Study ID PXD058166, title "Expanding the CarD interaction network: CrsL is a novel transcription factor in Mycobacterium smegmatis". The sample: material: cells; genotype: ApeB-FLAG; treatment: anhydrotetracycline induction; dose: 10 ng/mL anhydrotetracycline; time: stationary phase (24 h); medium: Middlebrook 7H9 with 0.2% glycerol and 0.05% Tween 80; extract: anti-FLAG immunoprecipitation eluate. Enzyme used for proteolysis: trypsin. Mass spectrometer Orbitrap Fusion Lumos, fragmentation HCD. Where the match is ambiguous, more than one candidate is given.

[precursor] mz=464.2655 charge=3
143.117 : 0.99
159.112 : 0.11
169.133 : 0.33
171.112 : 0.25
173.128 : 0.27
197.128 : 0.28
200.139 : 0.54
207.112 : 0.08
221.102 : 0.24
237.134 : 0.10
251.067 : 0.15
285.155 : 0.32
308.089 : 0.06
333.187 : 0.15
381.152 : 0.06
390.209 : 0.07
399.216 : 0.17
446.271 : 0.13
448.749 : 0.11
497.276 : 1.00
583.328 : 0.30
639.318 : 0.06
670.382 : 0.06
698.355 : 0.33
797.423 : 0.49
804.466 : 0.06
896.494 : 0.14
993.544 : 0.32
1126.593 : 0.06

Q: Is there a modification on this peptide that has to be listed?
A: None.

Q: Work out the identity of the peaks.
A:
mz,ion
333.19,y3 +TGR
446.27,y4 +I
583.33,y5 +H
698.36,y6 +D
797.42,y7 +V
399.22,y7++
896.49,y8 +V
448.75,y8++
993.54,y9 +P
497.28,y9++
171.11,b2 +GI
285.16,b3 +N
390.21,y7-H2O++
143.12,a2
169.13,int. PV-CO
197.13,int. PV

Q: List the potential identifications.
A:
  GINIPVVDHITGR (firm)

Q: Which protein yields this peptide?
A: Carbamoyl phosphate synthase small chain (carA, I7G8A7), residues 288 to 300.

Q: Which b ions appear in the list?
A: b2 and b3.